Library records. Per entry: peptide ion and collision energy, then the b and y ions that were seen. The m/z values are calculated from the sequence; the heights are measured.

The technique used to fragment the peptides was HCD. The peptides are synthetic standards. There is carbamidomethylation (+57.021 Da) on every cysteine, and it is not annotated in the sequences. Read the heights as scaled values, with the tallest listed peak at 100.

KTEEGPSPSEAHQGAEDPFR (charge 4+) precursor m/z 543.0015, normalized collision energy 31
productMz:1056.486 | intensity:5 | label:y9
productMz:919.427 | intensity:12 | label:y8
productMz:791.368 | intensity:27 | label:y7
productMz:764.345 | intensity:15 | label:y14++
productMz:734.347 | intensity:6 | label:y6
productMz:729.341 | intensity:30 | label:b7
productMz:720.829 | intensity:100 | label:y13++
productMz:672.302 | intensity:47 | label:y12++
productMz:663.310 | intensity:15 | label:y5
productMz:642.309 | intensity:3 | label:b6
productMz:628.786 | intensity:10 | label:y11++
productMz:564.265 | intensity:10 | label:y10++
productMz:545.257 | intensity:77 | label:b5
productMz:528.747 | intensity:13 | label:y9++
productMz:488.235 | intensity:7 | label:b4
productMz:480.888 | intensity:55 | label:y13+++
productMz:460.217 | intensity:2 | label:y8++
productMz:460.213 | intensity:2 | label:b13+++
productMz:419.240 | intensity:89 | label:y3
productMz:365.174 | intensity:10 | label:b7++
productMz:359.193 | intensity:3 | label:b3
productMz:322.187 | intensity:2 | label:y2
productMz:321.658 | intensity:6 | label:b6++
productMz:273.132 | intensity:1 | label:b5++
productMz:230.150 | intensity:2 | label:b2
productMz:210.124 | intensity:5 | label:y3++
productMz:175.119 | intensity:10 | label:y1

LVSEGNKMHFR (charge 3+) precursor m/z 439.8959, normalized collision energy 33
productMz:1105.521 | intensity:1 | label:y9
productMz:1018.489 | intensity:3 | label:y8
productMz:889.446 | intensity:24 | label:y7
productMz:832.425 | intensity:6 | label:y6
productMz:718.382 | intensity:15 | label:y5
productMz:602.798 | intensity:19 | label:y10++
productMz:590.287 | intensity:49 | label:y4
productMz:572.284 | intensity:1 | label:b10++
productMz:553.264 | intensity:100 | label:y9++
productMz:509.748 | intensity:14 | label:y8++
productMz:498.750 | intensity:1 | label:b9++
productMz:459.246 | intensity:44 | label:y3
productMz:445.227 | intensity:36 | label:y7++
productMz:416.716 | intensity:6 | label:y6++
productMz:359.694 | intensity:5 | label:y5++
productMz:322.187 | intensity:21 | label:y2
productMz:300.192 | intensity:1 | label:b3
productMz:295.647 | intensity:1 | label:y4++
productMz:230.127 | intensity:1 | label:y3++
productMz:213.160 | intensity:17 | label:b2
productMz:175.119 | intensity:27 | label:y1

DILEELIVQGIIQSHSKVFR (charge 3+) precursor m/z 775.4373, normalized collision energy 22
productMz:1048.597 | intensity:83 | label:y18++
productMz:992.055 | intensity:100 | label:y17++
productMz:925.524 | intensity:19 | label:b8
productMz:863.012 | intensity:61 | label:y15++
productMz:826.456 | intensity:35 | label:b7
productMz:806.470 | intensity:86 | label:y14++
productMz:749.928 | intensity:93 | label:y13++
productMz:713.372 | intensity:54 | label:b6
productMz:700.394 | intensity:67 | label:y12++
productMz:636.365 | intensity:56 | label:y11++
productMz:607.854 | intensity:10 | label:y10++
productMz:600.288 | intensity:38 | label:b5
productMz:471.245 | intensity:19 | label:b4
productMz:342.202 | intensity:39 | label:b3
productMz:229.118 | intensity:72 | label:b2
productMz:175.119 | intensity:26 | label:y1

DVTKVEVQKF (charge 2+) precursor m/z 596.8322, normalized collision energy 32
productMz:1027.578 | intensity:3 | label:b9
productMz:978.562 | intensity:42 | label:y8
productMz:899.483 | intensity:32 | label:b8
productMz:877.514 | intensity:32 | label:y7
productMz:771.425 | intensity:44 | label:b7
productMz:749.419 | intensity:52 | label:y6
productMz:672.356 | intensity:62 | label:b6
productMz:650.351 | intensity:33 | label:y5
productMz:543.314 | intensity:41 | label:b5
productMz:539.319 | intensity:19 | label:y9++
productMz:521.308 | intensity:20 | label:y4
productMz:514.293 | intensity:4 | label:b9++
productMz:489.785 | intensity:43 | label:y8++
productMz:450.245 | intensity:4 | label:b8++
productMz:444.245 | intensity:16 | label:b4
productMz:439.261 | intensity:17 | label:y7++
productMz:422.240 | intensity:19 | label:y3
productMz:386.216 | intensity:1 | label:b7++
productMz:316.150 | intensity:23 | label:b3
productMz:294.181 | intensity:100 | label:y2
productMz:215.103 | intensity:57 | label:b2
productMz:166.086 | intensity:17 | label:y1

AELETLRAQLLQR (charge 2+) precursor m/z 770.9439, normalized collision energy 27
productMz:1366.769 | intensity:18 | label:b12
productMz:1238.710 | intensity:10 | label:b11
productMz:1125.626 | intensity:7 | label:b10
productMz:1012.542 | intensity:6 | label:b9
productMz:884.484 | intensity:2 | label:b8
productMz:813.446 | intensity:6 | label:b7
productMz:735.425 | intensity:2 | label:y12++
productMz:728.441 | intensity:14 | label:y6
productMz:670.904 | intensity:100 | label:y11++
productMz:657.404 | intensity:4 | label:y5
productMz:619.859 | intensity:2 | label:b11++
productMz:614.362 | intensity:2 | label:y10++
productMz:563.317 | intensity:3 | label:b10++
productMz:549.841 | intensity:29 | label:y9++
productMz:544.261 | intensity:3 | label:b5
productMz:529.346 | intensity:4 | label:y4
productMz:506.775 | intensity:2 | label:b9++
productMz:443.214 | intensity:3 | label:b4
productMz:416.262 | intensity:3 | label:y3
productMz:314.171 | intensity:9 | label:b3
productMz:303.178 | intensity:4 | label:y2
productMz:201.087 | intensity:9 | label:b2
productMz:175.119 | intensity:27 | label:y1

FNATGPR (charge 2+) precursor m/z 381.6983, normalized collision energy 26
productMz:615.321 | intensity:44 | label:y6
productMz:501.278 | intensity:100 | label:y5
productMz:430.241 | intensity:52 | label:y4
productMz:333.156 | intensity:5 | label:b3
productMz:329.193 | intensity:50 | label:y3
productMz:272.172 | intensity:5 | label:y2
productMz:262.119 | intensity:30 | label:b2
productMz:251.143 | intensity:1 | label:y5++
productMz:215.624 | intensity:1 | label:y4++
productMz:175.119 | intensity:4 | label:y1

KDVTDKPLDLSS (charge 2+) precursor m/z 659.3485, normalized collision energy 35
productMz:1189.595 | intensity:24 | label:y11
productMz:1125.615 | intensity:15 | label:b10
productMz:1074.568 | intensity:20 | label:y10
productMz:1012.531 | intensity:29 | label:b9
productMz:975.499 | intensity:34 | label:y9
productMz:897.504 | intensity:29 | label:b8
productMz:874.452 | intensity:14 | label:y8
productMz:784.420 | intensity:12 | label:b7
productMz:759.425 | intensity:22 | label:y7
productMz:687.367 | intensity:62 | label:b6
productMz:631.330 | intensity:63 | label:y6
productMz:606.827 | intensity:12 | label:b11++
productMz:595.301 | intensity:5 | label:y11++
productMz:563.311 | intensity:25 | label:b10++
productMz:559.272 | intensity:65 | label:b5
productMz:506.769 | intensity:57 | label:b9++
productMz:449.256 | intensity:23 | label:b8++
productMz:444.245 | intensity:27 | label:b4
productMz:421.193 | intensity:4 | label:y4
productMz:392.714 | intensity:6 | label:b7++
productMz:343.198 | intensity:76 | label:b3
productMz:306.166 | intensity:3 | label:y3
productMz:244.129 | intensity:100 | label:b2
productMz:193.082 | intensity:81 | label:y2
productMz:106.050 | intensity:16 | label:y1